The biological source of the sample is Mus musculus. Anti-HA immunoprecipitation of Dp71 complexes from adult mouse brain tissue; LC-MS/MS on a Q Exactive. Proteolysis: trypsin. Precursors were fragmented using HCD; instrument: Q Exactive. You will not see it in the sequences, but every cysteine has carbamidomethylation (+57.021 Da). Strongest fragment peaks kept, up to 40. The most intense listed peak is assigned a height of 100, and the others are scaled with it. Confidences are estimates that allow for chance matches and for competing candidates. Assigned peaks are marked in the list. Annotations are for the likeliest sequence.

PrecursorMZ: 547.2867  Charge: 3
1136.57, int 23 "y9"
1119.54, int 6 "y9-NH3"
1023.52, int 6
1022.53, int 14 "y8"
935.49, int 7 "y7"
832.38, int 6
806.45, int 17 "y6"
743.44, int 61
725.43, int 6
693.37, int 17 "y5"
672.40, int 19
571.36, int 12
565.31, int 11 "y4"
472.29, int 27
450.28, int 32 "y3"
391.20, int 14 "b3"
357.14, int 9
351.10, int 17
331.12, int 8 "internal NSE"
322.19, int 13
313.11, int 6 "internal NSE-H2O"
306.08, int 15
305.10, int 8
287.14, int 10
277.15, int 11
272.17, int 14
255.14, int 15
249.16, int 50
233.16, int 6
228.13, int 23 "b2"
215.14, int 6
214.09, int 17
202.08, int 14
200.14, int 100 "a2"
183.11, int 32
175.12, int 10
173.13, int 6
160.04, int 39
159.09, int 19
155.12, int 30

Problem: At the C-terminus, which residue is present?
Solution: K, lysine.

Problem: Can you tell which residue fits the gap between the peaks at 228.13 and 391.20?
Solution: That is a gap of 163.07, so it matches tyrosine (Y) (residue mass 163.06).

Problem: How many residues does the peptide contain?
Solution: Residue count: 13.

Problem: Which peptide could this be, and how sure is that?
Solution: NLYINSELQDFRK, high

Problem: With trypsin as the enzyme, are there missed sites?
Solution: 1 left uncut: after R12.